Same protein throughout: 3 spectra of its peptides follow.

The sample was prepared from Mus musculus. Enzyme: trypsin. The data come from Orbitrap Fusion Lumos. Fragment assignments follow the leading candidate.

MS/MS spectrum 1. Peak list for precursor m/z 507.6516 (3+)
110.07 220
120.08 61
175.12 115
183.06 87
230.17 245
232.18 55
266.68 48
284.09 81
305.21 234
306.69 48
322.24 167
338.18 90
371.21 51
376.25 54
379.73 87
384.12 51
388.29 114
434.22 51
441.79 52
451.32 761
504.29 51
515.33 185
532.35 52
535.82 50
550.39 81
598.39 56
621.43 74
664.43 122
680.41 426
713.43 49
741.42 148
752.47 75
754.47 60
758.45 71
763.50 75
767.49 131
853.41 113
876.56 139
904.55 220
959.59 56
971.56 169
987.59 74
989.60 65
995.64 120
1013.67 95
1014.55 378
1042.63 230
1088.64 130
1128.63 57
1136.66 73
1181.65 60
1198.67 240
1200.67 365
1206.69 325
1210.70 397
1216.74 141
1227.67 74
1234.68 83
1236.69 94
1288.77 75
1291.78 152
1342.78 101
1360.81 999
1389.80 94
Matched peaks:
451.32  y1 +K(tmtpro)
550.39  y2 +V
664.43  y3 +N
763.50  y4 +V
989.60  y6 +PE
376.25  b1 +(tmtpro)-A
532.35  b2 +R
266.68  b2 2+
758.45  b4 +PE
379.73  b4 2+
971.56  b6 +VN
535.82  b7 2+ +V
515.33  b2-NH3
306.69  b3-NH3 2+
741.42  b4-NH3
371.21  b4-NH3 2+
305.21  cleaved tag
Shortlist:
#1 (tmtpro)-ARPEVNVK(tmtpro)	99%

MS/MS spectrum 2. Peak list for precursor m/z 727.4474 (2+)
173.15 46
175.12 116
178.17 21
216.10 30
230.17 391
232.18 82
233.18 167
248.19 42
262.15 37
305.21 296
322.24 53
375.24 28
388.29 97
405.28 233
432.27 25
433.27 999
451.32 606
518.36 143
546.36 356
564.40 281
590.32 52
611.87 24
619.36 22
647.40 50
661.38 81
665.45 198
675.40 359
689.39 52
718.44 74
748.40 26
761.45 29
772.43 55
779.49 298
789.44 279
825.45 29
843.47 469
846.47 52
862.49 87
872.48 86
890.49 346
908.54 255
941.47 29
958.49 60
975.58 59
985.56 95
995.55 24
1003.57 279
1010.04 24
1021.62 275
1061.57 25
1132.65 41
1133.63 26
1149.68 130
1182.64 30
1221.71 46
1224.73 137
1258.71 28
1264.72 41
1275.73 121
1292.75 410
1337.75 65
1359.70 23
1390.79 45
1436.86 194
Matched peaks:
451.32  y1 +K(tmtpro)
564.40  y2 +L
665.45  y3 +T
779.49  y4 +N
908.54  y5 +E
1021.62  y6 +I
433.27  b1 +(tmtpro)-Q
546.36  b2 +I
675.40  b3 +E
789.44  b4 +N
890.49  b5 +T
1003.57  b6 +L
872.48  b5-H2O
985.56  b6-H2O
405.28  a1
518.36  a2
647.40  a3
761.45  a4
862.49  a5
975.58  a6
718.44  p-H2O 2+
216.10  int(NT)
305.21  cleaved tag
Shortlist:
#1 (tmtpro)-QIENTLK(tmtpro)	99%

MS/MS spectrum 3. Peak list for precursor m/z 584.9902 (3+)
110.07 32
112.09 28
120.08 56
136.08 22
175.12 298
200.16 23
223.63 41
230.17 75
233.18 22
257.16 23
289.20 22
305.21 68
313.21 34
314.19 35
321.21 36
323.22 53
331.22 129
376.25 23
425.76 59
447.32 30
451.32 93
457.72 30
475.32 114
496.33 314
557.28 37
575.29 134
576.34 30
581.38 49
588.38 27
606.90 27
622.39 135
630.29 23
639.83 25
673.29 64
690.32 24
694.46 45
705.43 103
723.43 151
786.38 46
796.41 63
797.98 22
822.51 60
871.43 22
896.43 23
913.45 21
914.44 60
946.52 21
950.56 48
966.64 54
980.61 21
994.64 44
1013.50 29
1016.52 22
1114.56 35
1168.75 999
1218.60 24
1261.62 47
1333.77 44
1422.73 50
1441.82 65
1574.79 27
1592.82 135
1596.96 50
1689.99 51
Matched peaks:
175.12  y1 +R
331.22  y2 +R
223.63  y3 2+ +D
575.29  y4 +E
690.32  y5 +D
639.83  y10 2+
475.32  b2 +(tmtpro)-GI
622.39  b3 +F
723.43  b4 +T
822.51  b5 +V
950.56  b6 +Q
1422.73  b10
313.21  y2-H2O
314.19  y2-NH3
557.28  y4-H2O
673.29  y5-NH3
786.38  y6-NH3
913.45  y7-H2O
914.44  y7-NH3
457.72  y7-NH3 2+
1013.50  y8-NH3
1114.56  y9-NH3
1261.62  y10-NH3
705.43  b4-H2O
447.32  a2
112.09  Imm-R-NH3
120.08  Imm-F
305.21  cleaved tag
Shortlist:
#1 (tmtpro)-GIFTVQIDEDRR	99%

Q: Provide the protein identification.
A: Laminin subunit alpha-2 (Lama2, Q60675).